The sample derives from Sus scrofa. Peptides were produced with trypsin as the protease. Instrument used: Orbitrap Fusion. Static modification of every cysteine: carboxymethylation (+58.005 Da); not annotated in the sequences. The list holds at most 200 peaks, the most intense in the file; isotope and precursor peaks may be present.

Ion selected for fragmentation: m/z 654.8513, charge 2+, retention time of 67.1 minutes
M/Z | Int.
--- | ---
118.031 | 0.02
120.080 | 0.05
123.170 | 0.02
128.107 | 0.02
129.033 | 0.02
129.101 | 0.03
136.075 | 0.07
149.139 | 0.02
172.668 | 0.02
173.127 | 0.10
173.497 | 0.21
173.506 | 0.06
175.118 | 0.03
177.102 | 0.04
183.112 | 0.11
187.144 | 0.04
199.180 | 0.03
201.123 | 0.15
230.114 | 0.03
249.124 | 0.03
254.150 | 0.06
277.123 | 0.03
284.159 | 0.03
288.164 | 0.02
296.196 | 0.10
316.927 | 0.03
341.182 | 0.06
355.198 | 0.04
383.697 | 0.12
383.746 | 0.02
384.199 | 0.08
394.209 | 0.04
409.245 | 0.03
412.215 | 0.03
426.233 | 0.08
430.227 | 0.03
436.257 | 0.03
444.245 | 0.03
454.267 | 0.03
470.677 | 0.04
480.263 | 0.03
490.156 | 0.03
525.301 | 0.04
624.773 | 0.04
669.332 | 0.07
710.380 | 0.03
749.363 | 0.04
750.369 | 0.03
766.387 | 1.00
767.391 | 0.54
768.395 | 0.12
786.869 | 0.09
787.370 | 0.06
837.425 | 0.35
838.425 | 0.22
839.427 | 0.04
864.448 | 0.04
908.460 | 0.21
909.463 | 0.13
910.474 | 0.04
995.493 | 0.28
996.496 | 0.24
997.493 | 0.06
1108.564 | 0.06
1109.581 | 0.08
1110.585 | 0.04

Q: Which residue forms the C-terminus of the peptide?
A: Residue: arginine (R).

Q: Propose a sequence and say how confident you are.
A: VTLSAAPPSYFR 0.99

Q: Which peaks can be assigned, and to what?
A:
120.080	immonium F
136.075	immonium Y
173.127	a2+
175.118	y1+
183.112	b2-H2O+
201.123	b2+
230.114	int(SAA)
296.196	b3-H2O+
383.697	y6++
384.199	y6++ isotope
454.267	b5-H2O+
525.301	b6-H2O+
669.332	y5+
749.363	y6-NH3+
750.369	y6-NH3+ isotope
766.387	y6+
767.391	y6+ isotope
768.395	y6+ 2nd isotope
837.425	y7+
838.425	y7+ isotope
839.427	y7+ 2nd isotope
908.460	y8+
909.463	y8+ isotope
995.493	y9+
996.496	y9+ isotope
997.493	y9+ 2nd isotope
1108.564	y10+

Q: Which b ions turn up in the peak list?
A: b2.

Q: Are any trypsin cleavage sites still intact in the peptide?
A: Missed cleavages: none.